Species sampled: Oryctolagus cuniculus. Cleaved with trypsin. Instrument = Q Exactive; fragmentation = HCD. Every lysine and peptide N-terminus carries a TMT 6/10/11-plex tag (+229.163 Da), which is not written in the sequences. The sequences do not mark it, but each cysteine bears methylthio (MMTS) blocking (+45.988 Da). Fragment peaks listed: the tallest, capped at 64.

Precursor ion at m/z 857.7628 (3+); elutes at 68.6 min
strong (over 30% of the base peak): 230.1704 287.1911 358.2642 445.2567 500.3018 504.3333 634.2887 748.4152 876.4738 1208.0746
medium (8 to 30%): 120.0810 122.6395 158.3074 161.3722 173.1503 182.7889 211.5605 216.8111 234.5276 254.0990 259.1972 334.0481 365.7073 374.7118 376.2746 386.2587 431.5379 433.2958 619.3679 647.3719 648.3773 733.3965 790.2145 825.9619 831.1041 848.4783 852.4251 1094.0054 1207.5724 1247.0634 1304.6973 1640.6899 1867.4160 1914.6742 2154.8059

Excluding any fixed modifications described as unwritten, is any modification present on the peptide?
No, nothing to report.

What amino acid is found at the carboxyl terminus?
Lysine (K).

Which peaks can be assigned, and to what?
376.2746 y1 | 433.2958 y2 | 504.3333 y3 | 733.3965 y5 | 445.2567 y6^2 | 634.2887 y9^2 | 287.1911 b1 | 386.2587 b2 | 500.3018 b3 | 647.3719 b4 | 748.4152 b5 | 876.4738 b6 | 1304.6973 b10 | 259.1972 a1 | 358.2642 a2 | 848.4783 a6 | 120.0810 imm. F | 230.1704 intact tag

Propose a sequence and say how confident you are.
GVNFTQLSIDNCDRNDAGK (secure, 99%)

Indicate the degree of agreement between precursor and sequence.
With a calculated m/z of 857.7614, the error comes to +1.7 ppm.

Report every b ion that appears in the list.
b1, b2, b3, b4, b5, b6 and b10.